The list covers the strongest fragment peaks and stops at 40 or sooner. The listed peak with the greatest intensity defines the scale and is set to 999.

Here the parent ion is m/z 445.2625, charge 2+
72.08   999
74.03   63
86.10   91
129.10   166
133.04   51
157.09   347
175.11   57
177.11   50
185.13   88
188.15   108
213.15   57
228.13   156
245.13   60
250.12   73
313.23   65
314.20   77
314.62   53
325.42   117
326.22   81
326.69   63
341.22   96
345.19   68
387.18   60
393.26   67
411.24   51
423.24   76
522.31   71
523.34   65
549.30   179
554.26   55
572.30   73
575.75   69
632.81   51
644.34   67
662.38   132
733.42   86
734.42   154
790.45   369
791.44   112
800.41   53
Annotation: V immonium = 72.08; y8+ = 790.45; b2+ = 157.09; y5+ = 549.30; a2+ = 129.10; b3+ = 228.13; y6+ = 662.38; b4+ = 341.22; L/I immonium = 86.10; int. AL = 185.13; y7+ = 733.42; int. LSI = 314.20; y2+ = 250.12
Interpretation: VGALSIVCK, confident, 99%
PTMs: none; Elemental formula: C39H72N10O11S; Order not shown by the fragments: S5-V7, C8-K9

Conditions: The biological source of the sample is Morus alba. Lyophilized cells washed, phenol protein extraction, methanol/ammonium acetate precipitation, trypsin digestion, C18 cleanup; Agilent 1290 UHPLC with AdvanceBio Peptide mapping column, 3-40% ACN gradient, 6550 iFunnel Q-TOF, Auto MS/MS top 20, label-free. Sample conditions: material: suspension culture cells; extract: total protein, phenol extraction, tryptic digest; time: 24 h. Proteins were subjected to digestion with trypsin. Fragmentation was carried out by CID, with 6550 iFunnel Q-TOF LC/MS as the instrument.